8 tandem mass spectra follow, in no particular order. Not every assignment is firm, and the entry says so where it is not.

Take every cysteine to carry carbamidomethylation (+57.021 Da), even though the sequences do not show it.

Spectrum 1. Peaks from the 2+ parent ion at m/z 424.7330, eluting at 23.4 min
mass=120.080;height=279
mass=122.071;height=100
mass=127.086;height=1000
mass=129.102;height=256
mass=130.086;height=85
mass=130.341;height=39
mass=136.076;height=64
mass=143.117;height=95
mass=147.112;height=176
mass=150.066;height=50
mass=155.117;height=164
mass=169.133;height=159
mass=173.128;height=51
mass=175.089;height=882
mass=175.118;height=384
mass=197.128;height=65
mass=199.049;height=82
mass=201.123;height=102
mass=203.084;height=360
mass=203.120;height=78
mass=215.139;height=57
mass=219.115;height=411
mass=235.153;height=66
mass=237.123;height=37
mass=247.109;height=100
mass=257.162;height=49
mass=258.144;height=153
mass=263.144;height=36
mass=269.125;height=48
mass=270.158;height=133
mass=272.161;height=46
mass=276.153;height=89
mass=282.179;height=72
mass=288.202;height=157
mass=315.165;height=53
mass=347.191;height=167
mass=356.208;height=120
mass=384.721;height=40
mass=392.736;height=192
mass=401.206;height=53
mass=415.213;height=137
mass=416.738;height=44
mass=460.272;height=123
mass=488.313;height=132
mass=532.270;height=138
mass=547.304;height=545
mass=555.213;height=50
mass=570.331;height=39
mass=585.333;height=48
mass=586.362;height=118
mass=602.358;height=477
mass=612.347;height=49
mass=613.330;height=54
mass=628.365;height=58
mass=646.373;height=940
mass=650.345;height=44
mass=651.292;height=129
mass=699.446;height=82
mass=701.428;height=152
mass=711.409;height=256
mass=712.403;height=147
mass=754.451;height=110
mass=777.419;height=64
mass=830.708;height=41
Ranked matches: {"AMVSLAEK": "99%"}
Ions assigned:
129.102 y1-H2O
130.086 y1-NH3
147.112 y1
175.089 a2
203.084 b2
258.144 y2-H2O
272.161 int(SLA)
276.153 y2
347.191 y3
460.272 y4
547.304 y5
628.365 y6-H2O
646.373 y6
777.419 y7

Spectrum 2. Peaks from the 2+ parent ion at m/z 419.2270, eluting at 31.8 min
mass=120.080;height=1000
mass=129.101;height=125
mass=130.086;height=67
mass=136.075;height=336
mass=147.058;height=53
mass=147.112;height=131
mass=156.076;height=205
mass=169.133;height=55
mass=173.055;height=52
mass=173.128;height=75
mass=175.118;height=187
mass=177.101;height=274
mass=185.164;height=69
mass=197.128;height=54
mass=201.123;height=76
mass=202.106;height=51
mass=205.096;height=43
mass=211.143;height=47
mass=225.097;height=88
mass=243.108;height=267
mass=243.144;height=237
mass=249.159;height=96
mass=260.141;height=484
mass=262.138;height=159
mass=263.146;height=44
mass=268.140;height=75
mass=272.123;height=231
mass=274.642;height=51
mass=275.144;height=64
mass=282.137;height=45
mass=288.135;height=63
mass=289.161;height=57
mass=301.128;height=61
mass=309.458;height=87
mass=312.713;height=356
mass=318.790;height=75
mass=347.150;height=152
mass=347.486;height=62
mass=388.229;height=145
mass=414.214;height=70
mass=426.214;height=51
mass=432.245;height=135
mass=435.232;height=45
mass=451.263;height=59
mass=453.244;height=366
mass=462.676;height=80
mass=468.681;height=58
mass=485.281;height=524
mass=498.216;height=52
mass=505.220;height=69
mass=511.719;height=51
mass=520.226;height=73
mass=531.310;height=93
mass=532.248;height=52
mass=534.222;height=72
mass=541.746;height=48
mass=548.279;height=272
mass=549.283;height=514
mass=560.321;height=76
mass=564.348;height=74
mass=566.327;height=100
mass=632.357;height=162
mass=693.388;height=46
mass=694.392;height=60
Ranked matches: no peptide assigned

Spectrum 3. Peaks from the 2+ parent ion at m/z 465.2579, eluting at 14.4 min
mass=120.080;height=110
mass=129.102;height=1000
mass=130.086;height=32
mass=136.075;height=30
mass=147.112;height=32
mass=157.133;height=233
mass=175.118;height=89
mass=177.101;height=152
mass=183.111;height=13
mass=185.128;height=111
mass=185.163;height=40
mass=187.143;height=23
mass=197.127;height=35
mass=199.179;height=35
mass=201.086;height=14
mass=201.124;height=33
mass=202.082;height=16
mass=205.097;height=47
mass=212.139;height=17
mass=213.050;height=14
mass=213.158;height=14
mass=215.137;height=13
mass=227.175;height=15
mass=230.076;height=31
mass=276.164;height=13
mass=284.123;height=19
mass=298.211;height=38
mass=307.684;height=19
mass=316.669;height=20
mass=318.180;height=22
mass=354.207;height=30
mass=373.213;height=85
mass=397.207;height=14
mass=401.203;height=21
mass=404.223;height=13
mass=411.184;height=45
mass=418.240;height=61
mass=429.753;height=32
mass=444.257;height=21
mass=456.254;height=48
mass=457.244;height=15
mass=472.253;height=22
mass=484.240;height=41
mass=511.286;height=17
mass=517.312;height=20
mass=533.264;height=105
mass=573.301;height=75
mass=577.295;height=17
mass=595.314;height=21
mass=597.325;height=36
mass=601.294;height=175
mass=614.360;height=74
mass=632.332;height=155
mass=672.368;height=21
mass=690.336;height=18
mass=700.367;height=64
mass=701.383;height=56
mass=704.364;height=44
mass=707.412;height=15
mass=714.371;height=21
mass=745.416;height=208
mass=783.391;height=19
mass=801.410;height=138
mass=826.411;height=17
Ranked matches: unidentified

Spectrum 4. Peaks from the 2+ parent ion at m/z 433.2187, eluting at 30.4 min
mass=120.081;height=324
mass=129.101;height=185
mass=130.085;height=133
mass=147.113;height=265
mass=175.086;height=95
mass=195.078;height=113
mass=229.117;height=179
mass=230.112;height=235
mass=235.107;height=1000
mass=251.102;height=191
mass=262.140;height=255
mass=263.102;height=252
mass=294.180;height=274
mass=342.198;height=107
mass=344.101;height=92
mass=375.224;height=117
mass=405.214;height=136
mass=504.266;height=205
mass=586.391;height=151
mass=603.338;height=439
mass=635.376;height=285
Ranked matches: {"DFVEIDK": "90%"}
Ions assigned:
120.081 imm(F)
129.101 y1-H2O
130.085 y1-NH3
147.113 y1
229.117 int(VE)
235.107 a2
262.140 y2
263.102 b2
375.224 y3
504.266 y4
603.338 y5

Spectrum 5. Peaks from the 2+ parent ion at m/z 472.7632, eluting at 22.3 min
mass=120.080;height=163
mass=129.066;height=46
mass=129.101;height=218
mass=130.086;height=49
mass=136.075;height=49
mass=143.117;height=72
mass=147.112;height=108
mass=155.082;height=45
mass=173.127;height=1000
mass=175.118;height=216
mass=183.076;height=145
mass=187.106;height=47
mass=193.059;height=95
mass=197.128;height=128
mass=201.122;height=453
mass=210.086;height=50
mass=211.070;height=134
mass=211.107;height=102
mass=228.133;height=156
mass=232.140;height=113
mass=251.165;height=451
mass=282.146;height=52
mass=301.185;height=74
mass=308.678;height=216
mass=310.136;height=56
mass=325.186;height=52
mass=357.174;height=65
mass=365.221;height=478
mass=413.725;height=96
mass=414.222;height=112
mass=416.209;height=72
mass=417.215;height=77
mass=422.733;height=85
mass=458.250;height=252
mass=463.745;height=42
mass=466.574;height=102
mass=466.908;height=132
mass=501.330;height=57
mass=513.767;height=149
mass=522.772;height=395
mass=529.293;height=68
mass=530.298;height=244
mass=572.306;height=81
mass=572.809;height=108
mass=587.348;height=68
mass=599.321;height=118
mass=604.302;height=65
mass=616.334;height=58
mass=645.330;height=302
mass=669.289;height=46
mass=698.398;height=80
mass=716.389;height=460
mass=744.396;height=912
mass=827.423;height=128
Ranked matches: {"TVVDLNGAR": "80%"}
Ions assigned:
173.127 a2
175.118 y1
201.122 b2
413.725 y8-NH3^2+
417.215 y4
530.298 y5
645.330 y6
744.396 y7

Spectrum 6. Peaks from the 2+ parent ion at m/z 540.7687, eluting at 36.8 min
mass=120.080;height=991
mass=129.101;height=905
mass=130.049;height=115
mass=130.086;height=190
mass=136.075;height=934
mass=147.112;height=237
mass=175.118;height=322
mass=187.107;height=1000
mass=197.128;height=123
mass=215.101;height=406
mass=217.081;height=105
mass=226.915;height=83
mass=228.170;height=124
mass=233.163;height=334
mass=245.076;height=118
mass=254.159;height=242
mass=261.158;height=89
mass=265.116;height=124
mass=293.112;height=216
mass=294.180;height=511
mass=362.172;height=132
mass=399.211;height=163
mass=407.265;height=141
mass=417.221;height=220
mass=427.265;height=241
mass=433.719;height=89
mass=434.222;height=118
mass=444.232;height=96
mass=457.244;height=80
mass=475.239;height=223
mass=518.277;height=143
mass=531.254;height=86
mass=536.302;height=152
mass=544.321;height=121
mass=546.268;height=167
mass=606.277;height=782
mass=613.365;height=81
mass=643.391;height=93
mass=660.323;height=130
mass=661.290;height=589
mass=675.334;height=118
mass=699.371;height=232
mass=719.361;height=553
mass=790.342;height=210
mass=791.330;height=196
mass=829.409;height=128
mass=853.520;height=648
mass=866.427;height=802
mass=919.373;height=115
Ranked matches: {"DVFIMYHR": "80%"}
Ions assigned:
120.080 imm(F)
136.075 imm(Y)
175.118 y1
187.107 a2
215.101 b2
233.163 int(FI-CO)
261.158 int(FI)
362.172 b3
433.719 y6^2+
457.244 b4-H2O
475.239 y3
606.277 y4
719.361 y5
866.427 y6

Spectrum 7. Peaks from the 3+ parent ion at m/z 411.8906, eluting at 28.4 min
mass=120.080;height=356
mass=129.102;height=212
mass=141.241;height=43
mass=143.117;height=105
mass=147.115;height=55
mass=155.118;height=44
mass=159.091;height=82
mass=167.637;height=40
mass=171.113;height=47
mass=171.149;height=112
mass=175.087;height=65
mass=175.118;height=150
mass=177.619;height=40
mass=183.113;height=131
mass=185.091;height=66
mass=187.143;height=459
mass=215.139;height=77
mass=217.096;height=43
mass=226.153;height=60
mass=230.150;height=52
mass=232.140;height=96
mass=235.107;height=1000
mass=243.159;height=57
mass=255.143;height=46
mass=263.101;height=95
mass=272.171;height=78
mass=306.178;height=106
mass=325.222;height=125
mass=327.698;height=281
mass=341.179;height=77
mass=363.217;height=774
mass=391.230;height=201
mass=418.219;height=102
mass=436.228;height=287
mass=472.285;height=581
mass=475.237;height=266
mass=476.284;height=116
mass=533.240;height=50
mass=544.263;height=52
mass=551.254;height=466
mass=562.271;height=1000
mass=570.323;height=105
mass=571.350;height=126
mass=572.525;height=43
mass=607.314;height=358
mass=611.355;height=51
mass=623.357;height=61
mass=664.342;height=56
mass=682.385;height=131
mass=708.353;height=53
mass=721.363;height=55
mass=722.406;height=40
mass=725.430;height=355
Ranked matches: no confident match

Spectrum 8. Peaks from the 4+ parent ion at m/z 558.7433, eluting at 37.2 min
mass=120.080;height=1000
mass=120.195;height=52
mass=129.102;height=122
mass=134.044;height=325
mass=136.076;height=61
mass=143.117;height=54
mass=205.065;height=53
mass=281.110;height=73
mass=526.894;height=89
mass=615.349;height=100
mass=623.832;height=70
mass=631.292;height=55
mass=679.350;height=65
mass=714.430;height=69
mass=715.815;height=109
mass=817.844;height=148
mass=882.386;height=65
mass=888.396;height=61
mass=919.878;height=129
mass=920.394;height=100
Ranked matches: unidentified

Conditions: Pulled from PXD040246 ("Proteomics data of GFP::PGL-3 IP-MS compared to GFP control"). The material is from Caenorhabditis elegans. Experimental condition: material: embryos; treatment: heat stress (26 °C); extract: GFP-Trap immunoprecipitation. Digest: trypsin. Fragmentation: HCD; instrument: Orbitrap Exploris 480.